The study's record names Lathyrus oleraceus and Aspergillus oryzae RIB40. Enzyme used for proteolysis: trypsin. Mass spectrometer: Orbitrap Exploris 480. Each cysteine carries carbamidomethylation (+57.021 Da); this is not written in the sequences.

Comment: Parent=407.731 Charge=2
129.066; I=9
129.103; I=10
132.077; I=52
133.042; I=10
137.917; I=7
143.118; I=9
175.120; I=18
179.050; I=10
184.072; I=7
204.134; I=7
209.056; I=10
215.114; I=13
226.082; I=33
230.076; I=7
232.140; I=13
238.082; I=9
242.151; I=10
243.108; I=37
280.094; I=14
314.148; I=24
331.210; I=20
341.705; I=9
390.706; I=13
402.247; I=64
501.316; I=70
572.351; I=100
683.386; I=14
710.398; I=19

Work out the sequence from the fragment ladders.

The precursor ion (m/z 407.731, charge 2+) has a neutral mass of 813.447 Da.

In the y series, reading runs from the C-terminus and begins at water plus a proton (19.018):
y1 175.120: +156.102 = R
y2 232.140: +57.020 = G
y3 331.210: +99.070 = V
y4 402.247: +71.037 = A
y5 501.316: +99.069 = V
y6 572.351: +71.035 = A
Taking the last y ion from MH+ leaves 242.10 = a gap that fits N + Q (order open)

b ions in order from the N-terminus, measured from a proton (1.007):
b2 243.108: +242.101 = a gap that fits N + Q (order open)
b3 314.148: +71.040 = A

What the steps support is [242.101]AVAVGR; they leave the rest open.

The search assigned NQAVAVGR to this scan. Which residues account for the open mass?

- NQ: calculated 242.102, observed 242.101
Whole peptide: calculated 813.446 Da, measured 813.447.

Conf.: 0.99
Explained peaks:
175.120: y1
232.140: y2
331.210: y3
402.247: y4
501.316: y5
572.351: y6
243.108: b2
314.148: b3
683.386: y7-NH3
226.082: b2-NH3
215.114: a2
242.151: AVA internal